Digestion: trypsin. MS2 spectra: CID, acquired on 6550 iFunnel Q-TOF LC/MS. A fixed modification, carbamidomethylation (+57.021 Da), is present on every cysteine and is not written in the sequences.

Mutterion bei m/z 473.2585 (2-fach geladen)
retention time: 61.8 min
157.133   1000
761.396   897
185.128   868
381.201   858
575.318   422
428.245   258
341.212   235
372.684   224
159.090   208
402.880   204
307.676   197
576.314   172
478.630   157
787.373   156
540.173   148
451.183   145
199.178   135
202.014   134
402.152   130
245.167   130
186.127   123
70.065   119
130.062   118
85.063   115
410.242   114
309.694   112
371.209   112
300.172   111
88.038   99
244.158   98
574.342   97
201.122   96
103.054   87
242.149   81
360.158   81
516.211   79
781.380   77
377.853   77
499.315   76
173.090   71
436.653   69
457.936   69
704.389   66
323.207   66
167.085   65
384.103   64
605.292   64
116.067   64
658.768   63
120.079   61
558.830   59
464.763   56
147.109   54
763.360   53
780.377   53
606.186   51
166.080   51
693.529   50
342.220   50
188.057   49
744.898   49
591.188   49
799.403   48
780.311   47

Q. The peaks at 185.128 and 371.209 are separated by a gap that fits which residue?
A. The observed gap, 186.081, agrees with the residue mass of tryptophan (W), 186.079.

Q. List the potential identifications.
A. ALWFSPPK (0.90)

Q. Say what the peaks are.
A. a2 = 157.133, y6 = 761.396, b2 = 185.128, y6(2+) = 381.201, y5 = 575.318, y4 = 428.245, y3 = 341.212, y6-NH3(2+) = 372.684, immonium W = 159.090, immonium P = 70.065, y4-H2O = 410.242, b3 = 371.209, internal LW = 300.172, y3-H2O = 323.207, immonium F = 120.079, b7 = 799.403

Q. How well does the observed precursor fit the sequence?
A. Against the calculated m/z of 473.2633, the error is -10.1 ppm.

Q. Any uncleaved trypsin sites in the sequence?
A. No site was missed.